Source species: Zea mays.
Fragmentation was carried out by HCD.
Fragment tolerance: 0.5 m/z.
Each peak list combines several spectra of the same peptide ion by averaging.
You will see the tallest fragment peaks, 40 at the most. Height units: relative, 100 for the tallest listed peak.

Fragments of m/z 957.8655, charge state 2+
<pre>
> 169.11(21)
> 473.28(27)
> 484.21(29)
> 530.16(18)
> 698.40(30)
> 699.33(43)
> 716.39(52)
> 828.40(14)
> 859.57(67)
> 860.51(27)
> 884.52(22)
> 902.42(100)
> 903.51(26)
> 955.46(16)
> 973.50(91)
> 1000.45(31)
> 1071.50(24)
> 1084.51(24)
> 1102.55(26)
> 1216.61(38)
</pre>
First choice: VDAEDANEAGEDGAS[Phospho]AEGK
Certainty: 90%
Lower-ranked matches: none
PTMs: phosphorylation on S15
Molecular formula: C71H112N21O39P
Calculated mass: 1913.7164 Da
Intensity explained: 84%
Cleavages seen: 4 of 18
Interpreted peaks:
mz,ion
473.28,y5-H3PO4
530.16,b5
698.40,b7-NH3
699.33,y7
716.39,y8-H3PO4
859.57,y18-H3PO4++
902.42,y10-H3PO4
903.51,y10-H3PO4 isotope
955.46,b10-NH3
973.50,y11-H3PO4
1000.45,y10
1071.50,y11
1084.51,b11-NH3
1102.55,y12-H3PO4
1216.61,y13-H3PO4 or b12